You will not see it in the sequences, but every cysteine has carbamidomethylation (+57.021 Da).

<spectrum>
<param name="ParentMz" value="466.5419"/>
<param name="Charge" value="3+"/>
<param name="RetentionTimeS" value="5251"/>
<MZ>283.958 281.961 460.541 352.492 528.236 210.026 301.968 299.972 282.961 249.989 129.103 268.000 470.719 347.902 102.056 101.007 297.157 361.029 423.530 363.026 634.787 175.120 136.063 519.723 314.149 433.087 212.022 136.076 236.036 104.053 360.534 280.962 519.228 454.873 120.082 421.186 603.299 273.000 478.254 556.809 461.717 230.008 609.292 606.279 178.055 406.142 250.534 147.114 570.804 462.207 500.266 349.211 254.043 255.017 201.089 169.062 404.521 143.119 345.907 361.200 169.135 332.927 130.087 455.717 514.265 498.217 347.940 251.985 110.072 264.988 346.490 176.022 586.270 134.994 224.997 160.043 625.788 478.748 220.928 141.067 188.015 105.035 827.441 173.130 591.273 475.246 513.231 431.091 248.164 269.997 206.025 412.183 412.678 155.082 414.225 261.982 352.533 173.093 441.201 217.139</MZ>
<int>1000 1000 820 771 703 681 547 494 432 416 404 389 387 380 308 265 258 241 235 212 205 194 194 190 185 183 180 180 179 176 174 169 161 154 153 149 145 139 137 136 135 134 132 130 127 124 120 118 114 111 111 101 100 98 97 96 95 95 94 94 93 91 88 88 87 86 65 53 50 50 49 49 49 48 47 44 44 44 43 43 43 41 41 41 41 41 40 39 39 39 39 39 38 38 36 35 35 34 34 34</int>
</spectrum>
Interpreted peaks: none made
First choice: no peptide assigned
Neutral mass: 1396.604 Da

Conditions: Protease used: trypsin. Spectra from Q Exactive.